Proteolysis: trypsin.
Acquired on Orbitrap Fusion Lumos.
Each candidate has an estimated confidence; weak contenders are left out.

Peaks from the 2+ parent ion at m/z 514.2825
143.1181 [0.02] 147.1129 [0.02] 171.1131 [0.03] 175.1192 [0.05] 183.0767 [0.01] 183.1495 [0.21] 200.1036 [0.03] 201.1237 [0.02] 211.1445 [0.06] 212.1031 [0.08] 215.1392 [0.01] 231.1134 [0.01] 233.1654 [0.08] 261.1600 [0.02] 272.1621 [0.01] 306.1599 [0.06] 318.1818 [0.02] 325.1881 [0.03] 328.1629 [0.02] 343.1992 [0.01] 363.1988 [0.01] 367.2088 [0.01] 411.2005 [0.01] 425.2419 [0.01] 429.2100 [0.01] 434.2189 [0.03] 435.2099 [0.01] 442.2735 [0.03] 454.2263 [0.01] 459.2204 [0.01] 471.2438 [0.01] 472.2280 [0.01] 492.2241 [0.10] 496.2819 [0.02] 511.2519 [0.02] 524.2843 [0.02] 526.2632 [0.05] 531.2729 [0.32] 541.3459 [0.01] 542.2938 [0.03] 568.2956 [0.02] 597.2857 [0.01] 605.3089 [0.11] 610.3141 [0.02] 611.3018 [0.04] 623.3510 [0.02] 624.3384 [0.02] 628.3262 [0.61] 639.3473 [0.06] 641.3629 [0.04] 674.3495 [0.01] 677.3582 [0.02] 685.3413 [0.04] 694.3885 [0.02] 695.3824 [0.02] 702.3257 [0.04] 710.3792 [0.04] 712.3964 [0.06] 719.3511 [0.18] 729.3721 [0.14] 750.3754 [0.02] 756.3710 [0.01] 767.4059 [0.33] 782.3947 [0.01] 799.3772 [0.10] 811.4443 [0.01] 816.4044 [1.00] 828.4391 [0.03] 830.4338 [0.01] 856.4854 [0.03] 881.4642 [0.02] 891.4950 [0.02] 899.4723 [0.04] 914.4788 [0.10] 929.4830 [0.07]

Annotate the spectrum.
y1 175.1192, y3 363.1988, y4 526.2632, y5 639.3473, y6 710.3792, y7 767.4059, y8 914.4788, b2 261.1600, b3 318.1818, y7-NH3 750.3754, a2 233.1654

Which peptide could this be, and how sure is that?
LFGALYTSR [99%]
Probably mixed in: AQQTLVAVTPPGMAR [z=3] - b2 200.1036, b3 328.1629, b4 429.2100, y4 434.2189, y5 531.2729, b5 542.2938, y6 628.3262, b6 641.3629, b7 712.3964, y7 729.3721, y8 828.4391, y9 899.4723